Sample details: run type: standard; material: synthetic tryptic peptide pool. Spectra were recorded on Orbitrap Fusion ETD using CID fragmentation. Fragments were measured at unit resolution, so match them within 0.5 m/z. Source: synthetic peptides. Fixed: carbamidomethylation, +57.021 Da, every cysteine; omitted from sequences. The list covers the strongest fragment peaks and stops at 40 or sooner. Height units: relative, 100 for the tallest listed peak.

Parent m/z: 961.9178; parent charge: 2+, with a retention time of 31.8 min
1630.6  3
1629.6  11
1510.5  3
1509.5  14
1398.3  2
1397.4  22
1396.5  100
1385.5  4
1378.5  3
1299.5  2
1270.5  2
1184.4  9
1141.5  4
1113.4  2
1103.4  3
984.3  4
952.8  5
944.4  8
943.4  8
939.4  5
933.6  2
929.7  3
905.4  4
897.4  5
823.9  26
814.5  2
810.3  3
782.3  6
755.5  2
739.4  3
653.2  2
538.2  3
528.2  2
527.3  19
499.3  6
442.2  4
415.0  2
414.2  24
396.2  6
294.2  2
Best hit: IYHLPDAESDEDEDFK (prob. 99%)
Theoretical neutral mass: 1921.8218 Da | Cleavages seen: 13 of 15 | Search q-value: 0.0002 | Order not fixed by the main ion series: E13-D14, F15-K16
Peaks accounted for: 294.2 (y2), 396.2 (b3-H2O), 414.2 (b3), 415.0 (b3+i), 499.3 (a4), 527.3 (b4), 528.2 (b4+i), 538.2 (y4), 653.2 (y5), 739.4 (b6), 755.5 (y13^2), 782.3 (y6), 810.3 (b7), 823.9 (y14^2), 897.4 (y7), 905.4 (y15^2), 939.4 (b8), 984.3 (y8), 1141.5 (b10), 1184.4 (y10), 1270.5 (b11), 1299.5 (y11), 1378.5 (y12-H2O), 1385.5 (b12), 1396.5 (y12), 1397.4 (y12+i), 1509.5 (y13), 1510.5 (y13+i), 1629.6 (b14), 1630.6 (b14+i)